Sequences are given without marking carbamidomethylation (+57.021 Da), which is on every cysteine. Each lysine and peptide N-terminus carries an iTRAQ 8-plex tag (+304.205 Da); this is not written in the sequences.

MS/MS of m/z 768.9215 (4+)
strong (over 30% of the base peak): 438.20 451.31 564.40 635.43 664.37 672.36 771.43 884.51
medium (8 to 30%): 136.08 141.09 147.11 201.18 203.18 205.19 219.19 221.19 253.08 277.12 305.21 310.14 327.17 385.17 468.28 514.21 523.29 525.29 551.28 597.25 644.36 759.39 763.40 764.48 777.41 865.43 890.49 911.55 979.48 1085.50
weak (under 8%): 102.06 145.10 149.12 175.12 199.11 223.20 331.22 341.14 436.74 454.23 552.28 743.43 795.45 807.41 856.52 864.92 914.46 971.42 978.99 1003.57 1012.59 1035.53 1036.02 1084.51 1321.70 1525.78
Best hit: YGFVLPPDQIIPTGEETFEALK
Confidence: firm
Precursor mass error: -3.6 ppm
Bond coverage: 13 of 21
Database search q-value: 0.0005
Source protein: Carboxypeptidase B (C7M84_024973, A0A3R7SYN4)
Neutral mass: 3071.657 Da
Specificity: one end was not made by the enzyme
Order taken from the database: P6-Q9, P12-E16
Fragment ions:
- E immonium, 102.06
- Y immonium, 136.08
- int(PT), 199.11
- int(FE), 277.12
- int(PPD), 310.14
- int(PDQ), 341.14
- int(PTGE), 385.17
- int(PPDQ), 438.20
- y1, 451.31
- int(PDQI), 454.23
- b1, 468.28
- int(PTGEE), 514.21
- b2, 525.29
- int(PPDQI), 551.28
- y2, 564.40
- y3, 635.43
- a3, 644.36
- b3, 672.36
- a4, 743.43
- y11^2, 763.40
- y4, 764.48
- b4, 771.43
- a5, 856.52
- b5, 884.51
- y5, 911.55
- y6, 1012.59
- b9, 1321.70
- y11, 1525.78

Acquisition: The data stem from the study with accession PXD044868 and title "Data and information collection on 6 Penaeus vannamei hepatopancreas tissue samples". The sample analysed here came from Penaeus vannamei. The sample: material: hepatopancreas; treatment: white spot syndrome virus infection; time: 12 h post infection. Peptides were generated by digestion with trypsin. MS/MS acquired on Q Exactive HF.